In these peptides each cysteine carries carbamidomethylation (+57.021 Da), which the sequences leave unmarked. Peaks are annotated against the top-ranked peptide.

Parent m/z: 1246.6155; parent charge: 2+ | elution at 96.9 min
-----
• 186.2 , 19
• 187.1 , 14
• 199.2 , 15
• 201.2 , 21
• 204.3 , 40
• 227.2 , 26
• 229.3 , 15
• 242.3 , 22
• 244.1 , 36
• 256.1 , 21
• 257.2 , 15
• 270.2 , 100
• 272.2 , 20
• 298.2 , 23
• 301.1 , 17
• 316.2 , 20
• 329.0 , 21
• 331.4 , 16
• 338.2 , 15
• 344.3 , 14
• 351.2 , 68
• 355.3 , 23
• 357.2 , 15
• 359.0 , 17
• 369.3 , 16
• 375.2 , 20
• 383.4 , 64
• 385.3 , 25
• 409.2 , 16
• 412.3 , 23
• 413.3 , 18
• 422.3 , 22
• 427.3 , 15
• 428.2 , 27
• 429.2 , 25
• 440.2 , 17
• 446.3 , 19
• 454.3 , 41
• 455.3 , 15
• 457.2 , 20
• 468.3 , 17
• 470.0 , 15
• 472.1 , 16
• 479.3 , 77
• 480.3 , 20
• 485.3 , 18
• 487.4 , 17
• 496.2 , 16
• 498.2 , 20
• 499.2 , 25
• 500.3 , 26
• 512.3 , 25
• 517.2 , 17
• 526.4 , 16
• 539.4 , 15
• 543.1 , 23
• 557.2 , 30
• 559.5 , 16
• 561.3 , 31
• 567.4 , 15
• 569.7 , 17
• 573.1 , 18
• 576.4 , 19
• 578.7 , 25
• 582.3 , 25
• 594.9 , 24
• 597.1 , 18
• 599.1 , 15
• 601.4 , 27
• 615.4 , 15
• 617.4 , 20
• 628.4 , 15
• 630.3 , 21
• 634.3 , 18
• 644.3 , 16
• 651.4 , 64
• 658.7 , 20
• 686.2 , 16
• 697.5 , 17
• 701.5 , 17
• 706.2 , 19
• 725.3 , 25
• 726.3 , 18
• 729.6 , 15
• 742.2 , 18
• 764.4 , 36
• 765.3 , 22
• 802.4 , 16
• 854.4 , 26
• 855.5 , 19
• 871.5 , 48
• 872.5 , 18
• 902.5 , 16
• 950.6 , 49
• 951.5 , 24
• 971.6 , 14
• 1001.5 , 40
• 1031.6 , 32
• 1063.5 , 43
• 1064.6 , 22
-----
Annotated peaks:
y2 +GK: 204.3
y3 +F: 351.2
y4 +A: 422.3
y5 +G: 479.3
y7 +GD: 651.4
y8 +L: 764.4
y10 +GE: 950.6
y11 +I: 1063.5
b2 +RD: 272.2
b3 +L: 385.3
b4 +N: 499.2
b6 +PE: 725.3
b7 +E: 854.4
b8 +F: 1001.5
y2-H2O: 186.2
y7-NH3: 634.3
a2: 244.1
a3: 357.2
y5 isotope: 480.3
y8 isotope: 765.3
y10 isotope: 951.5
y11 isotope: 1064.6
Best candidate: RDLNPEEFWEIIGELGDGAFGK (prob. 90%)
PTMs: none; Elemental formula: C113H166N28O36; Monoisotopic mass: 2491.2020 Da; Precursor mass error: +5.8 ppm; Intensity explained: 31%; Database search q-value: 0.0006; Protein match: STE20-like serine/threonine-protein kinase (Slk, O54988); Protein's organism: Mus musculus; Order not shown by the fragments: R1-D2, P5-E6, W9-I11, G13-E14, G16-D17, G21-K22

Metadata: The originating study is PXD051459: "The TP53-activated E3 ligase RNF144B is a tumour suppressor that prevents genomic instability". Organism: Mus musculus. The digestion used trypsin. Measured on Orbitrap Eclipse (HCD). Fragments were measured at unit resolution, so match them within 0.5 m/z.